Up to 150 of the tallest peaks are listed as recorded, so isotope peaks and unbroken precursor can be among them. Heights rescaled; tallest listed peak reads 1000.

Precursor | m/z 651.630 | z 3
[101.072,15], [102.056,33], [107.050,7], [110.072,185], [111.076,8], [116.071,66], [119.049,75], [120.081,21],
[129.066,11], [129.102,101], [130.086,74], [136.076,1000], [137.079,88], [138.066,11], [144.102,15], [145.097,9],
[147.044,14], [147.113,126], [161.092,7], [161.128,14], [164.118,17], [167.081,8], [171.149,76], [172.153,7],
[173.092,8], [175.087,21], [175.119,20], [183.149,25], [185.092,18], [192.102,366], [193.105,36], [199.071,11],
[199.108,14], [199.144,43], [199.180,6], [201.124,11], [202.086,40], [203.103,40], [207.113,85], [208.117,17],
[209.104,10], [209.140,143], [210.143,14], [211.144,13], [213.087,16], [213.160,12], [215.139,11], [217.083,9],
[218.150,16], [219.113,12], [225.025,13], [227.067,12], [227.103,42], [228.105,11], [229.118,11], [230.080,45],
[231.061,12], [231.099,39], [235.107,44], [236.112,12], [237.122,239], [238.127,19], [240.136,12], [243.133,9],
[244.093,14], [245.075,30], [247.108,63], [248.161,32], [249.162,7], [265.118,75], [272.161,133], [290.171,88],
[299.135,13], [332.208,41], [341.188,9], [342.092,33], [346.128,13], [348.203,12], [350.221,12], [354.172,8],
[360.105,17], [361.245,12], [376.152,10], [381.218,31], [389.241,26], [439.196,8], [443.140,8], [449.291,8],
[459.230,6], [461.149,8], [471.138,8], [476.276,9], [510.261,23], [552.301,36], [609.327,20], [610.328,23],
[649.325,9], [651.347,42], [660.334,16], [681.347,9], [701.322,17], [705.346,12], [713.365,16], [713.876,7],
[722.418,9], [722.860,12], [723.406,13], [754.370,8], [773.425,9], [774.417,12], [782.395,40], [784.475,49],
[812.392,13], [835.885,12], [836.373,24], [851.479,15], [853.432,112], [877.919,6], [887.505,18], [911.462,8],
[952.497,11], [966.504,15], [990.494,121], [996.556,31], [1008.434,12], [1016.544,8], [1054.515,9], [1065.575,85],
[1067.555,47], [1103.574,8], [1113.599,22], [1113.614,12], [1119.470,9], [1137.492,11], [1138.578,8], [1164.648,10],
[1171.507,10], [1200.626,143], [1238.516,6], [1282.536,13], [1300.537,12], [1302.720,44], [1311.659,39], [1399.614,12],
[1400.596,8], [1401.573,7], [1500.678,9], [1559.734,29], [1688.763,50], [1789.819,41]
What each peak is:
E immonium: 102.056
H immonium: 110.072
H immonium isotope: 111.076
y1-18: 129.102
y1-17: 130.086
Y immonium: 136.076
Y immonium isotope: 137.079
int AT-28: 145.097
y1: 147.113
int AT: 173.092
int PL-28: 183.149
int EP-28: 199.108
int TE-28: 203.103
int HA: 209.104
int PL: 211.144
int TE-18: 213.087
int VE[Methyl]-28: 215.139
int EP: 227.103
int EP isotope: 228.105
int DD: 231.061
int TE: 231.099
a2: 237.122
a2 isotope: 238.127
int VE[Methyl]: 243.133
b2-18: 247.108
b2: 265.118
y2-18: 272.161
y2: 290.171
int EDD-18: 342.092
int TED: 346.128
int PLH: 348.203
int EDD: 360.105
b3-18: 376.152
y3: 389.241
int HATE: 439.196
y4: 552.301
y5: 681.347
y12(2+): 722.860
y6: 782.395
y14-18(2+): 835.885
y14-17(2+): 836.373
y7: 853.432
y8: 990.494
y9: 1103.574
y10: 1200.626
y11-18: 1311.659
b12: 1401.573
y13: 1559.734
y14: 1688.763
y15: 1789.819
Peptide: YTEDDEPLHATEYVE[Methyl]K, probability 90%
Formula: C86H125N19O33
Matched intensity: 58%
Cleavages seen: 14 of 15
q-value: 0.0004
Protein match: Diaminopimelate decarboxylase (lysA, P23630)
Organism: Bacillus subtilis
Observed mass: 1951.868 Da
Order not fixed by the main ion series: D5-E6

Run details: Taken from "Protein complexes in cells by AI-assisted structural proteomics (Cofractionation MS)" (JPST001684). Source organism: Bacillus subtilis subsp. subtilis str. 168. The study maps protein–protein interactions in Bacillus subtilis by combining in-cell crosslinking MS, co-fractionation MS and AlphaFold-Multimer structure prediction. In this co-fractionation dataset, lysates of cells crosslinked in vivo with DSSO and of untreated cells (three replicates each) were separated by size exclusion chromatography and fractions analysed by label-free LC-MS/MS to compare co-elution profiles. Sample conditions: strain: 168. Proteins were subjected to digestion with trypsin. The measurements were made on Q Exactive.